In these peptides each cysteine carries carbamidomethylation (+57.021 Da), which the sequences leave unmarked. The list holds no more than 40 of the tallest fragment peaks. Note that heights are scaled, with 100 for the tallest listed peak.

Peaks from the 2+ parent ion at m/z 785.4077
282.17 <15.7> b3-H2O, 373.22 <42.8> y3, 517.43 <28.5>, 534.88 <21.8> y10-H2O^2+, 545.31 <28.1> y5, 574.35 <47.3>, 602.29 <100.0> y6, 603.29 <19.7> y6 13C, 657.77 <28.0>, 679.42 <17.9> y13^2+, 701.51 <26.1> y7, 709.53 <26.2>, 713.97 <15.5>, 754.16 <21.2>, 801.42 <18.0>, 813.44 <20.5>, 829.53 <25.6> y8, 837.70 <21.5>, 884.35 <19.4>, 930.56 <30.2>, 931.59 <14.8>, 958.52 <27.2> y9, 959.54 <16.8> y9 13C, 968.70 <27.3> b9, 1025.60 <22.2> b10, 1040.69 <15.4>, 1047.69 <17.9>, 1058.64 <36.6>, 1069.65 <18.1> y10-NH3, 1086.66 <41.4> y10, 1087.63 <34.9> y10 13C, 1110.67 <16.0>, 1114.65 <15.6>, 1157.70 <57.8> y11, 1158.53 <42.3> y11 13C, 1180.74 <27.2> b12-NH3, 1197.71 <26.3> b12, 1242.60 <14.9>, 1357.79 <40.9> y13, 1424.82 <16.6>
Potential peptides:
1. VLSLAQEQVGGS[Formyl]PEK 0.85
2. none of these 0.15
Calculated monoisotopic mass: 1568.8046 Da
Matched intensity: 62%
Backbone bonds with an ion: 9 of 14
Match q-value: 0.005
Observed mass: 1568.801 Da

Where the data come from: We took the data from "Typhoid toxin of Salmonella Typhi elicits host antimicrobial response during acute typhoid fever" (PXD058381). The sample comes from Homo sapiens. Experimental condition: material: blood plasma, immunodepleted of 14 abundant proteins. The digesting enzyme was trypsin. Run on LTQ Orbitrap Elite, fragmented with CID. Fragments were measured at unit resolution, so match them within 0.5 m/z.